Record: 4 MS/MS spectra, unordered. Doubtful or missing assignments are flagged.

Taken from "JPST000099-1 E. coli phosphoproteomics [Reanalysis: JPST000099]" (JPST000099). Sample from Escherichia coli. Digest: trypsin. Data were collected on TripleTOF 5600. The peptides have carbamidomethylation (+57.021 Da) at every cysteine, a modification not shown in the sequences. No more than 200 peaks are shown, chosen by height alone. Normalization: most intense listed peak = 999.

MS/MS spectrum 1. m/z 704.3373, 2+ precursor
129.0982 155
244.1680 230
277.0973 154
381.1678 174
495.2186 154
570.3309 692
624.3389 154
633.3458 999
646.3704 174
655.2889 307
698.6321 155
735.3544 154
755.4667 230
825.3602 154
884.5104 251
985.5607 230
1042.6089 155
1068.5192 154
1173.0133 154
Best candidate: ST[Phospho]PGTEVVLEAPK
Certainty: 70%
Next best: S[Phospho]TPGTEVVLEAPK (prob. 20%)
Fragment annotation, assuming the first: y2 244.1680; y7 755.4667; y8 884.5104; y9 985.5607

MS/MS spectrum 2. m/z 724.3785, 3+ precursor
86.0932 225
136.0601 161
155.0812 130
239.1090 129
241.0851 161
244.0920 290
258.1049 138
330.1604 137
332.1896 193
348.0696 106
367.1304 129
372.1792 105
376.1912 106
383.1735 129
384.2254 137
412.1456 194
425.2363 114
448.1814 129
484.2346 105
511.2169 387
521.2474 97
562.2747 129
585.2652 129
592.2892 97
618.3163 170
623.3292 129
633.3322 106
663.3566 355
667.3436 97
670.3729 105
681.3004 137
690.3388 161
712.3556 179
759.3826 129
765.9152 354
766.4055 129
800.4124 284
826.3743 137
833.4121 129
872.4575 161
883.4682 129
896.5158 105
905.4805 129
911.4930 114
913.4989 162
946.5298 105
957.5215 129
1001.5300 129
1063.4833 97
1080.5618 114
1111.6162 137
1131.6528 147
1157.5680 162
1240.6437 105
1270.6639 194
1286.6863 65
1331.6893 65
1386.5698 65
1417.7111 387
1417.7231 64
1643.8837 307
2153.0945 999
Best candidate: QEGNVILFIDELHTMVGAGK
Certainty: 99%
Fragment annotation: b2-NH3 241.0851; b2 258.1049; y4 332.1896; int(FID) 376.1912; int(GNVI) 384.2254; b4-NH3 412.1456; b5-NH3 511.2169; b6-H2O 623.3292; y7 663.3566; y14^2 765.9152; y8 800.4124; b8-H2O 883.4682; y9 913.4989; y18^2 957.5215; y11 1157.5680; b11-H2O 1240.6437; y12 1270.6639; y13 1417.7111; y15 1643.8837

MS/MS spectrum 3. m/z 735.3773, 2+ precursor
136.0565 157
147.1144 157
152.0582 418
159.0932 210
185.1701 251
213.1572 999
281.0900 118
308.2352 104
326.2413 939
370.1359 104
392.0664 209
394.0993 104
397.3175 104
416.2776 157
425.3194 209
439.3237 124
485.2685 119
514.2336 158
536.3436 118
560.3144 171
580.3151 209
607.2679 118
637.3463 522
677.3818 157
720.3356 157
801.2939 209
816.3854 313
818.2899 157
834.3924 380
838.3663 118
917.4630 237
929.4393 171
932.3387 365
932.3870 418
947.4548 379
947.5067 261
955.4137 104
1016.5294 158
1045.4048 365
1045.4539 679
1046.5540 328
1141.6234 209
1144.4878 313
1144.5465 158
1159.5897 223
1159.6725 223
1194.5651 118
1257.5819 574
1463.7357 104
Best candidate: LVLVLNCGSSS[Phospho]LK
Certainty: 40%
Next best: LVLVLNCGSS[Phospho]SLK (prob. 35%); LVLVLNCGS[Phospho]SSLK (prob. 25%)
Fragment annotation, assuming the first: y1 147.1144; b2 213.1572; int(S[Phospho]L) 281.0900; b3-H2O 308.2352; b3 326.2413; a4 397.3175; b4 425.3194; y4 514.2336; y6-H3PO4 560.3144; y11-H3PO4^2 580.3151; y7-H3PO4 720.3356; y7-NH3 801.2939; y7 818.2899; y8-H3PO4 834.3924; y8 932.3387; y9-H3PO4 947.4548; y9 1045.4539; y10 1144.4878; y11-H3PO4 1159.5897; y11 1257.5819

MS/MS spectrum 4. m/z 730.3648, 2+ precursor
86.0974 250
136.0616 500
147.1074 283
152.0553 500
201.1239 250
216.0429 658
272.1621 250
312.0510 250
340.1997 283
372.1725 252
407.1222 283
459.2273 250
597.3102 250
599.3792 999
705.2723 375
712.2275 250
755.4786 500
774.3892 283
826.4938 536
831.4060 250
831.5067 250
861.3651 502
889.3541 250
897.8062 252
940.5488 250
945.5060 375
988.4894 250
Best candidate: Y[Phospho]YLNAGVPIEIK
Certainty: 75%
Next best: YY[Phospho]LNAGVPIEIK (prob. 10%)
Fragment annotation, assuming the first: imm. L/I 86.0974; a1 216.0429; y5 599.3792; b5 705.2723; y7 755.4786; y8 826.4938; b7 861.3651; y9 940.5488